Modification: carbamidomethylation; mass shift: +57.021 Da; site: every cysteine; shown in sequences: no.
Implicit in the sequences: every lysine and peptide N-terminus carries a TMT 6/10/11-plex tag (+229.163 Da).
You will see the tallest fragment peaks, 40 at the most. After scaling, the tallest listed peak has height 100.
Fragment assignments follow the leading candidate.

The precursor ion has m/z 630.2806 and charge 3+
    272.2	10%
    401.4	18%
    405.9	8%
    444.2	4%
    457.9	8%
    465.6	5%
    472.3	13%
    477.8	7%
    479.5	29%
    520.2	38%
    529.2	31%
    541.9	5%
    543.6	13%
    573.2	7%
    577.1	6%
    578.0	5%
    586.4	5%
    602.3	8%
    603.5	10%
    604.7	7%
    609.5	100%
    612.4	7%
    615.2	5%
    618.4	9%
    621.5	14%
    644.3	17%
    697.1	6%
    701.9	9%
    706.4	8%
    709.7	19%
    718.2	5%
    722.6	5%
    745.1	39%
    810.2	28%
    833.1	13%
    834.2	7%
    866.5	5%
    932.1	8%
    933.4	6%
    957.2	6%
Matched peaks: 272.2 -> y2, 401.4 -> y3, 472.3 -> y4, 603.5 -> y5, 718.2 -> y6, 833.1 -> y7, 697.1 -> b3, 810.2 -> b4, 479.5 -> b5++, 529.2 -> b6++, 644.3 -> b8++, 709.7 -> b9++, 745.1 -> b10++, 457.9 -> y8-H2O++, 520.2 -> b6-H2O++, 834.2 -> y7 iso1
Suggested sequence: CCM[+15.9949]LFVDDMAEPR, firm, 99%
Calculated mass: 1887.8190 Da | Bonds covered: 9 of 12 | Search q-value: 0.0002 | From protein: Cell cycle and apoptosis regulator protein 2 (CCAR2, Q8N163) | Location: 324-336 | Residues the ladder does not order: C1-M3, P12-R13

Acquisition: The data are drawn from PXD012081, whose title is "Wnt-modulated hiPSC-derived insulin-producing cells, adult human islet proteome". The sample analysed here came from Homo sapiens. enzyme=trypsin. Acquisition: CID on Orbitrap Fusion. Fragment tolerance: 0.5 m/z.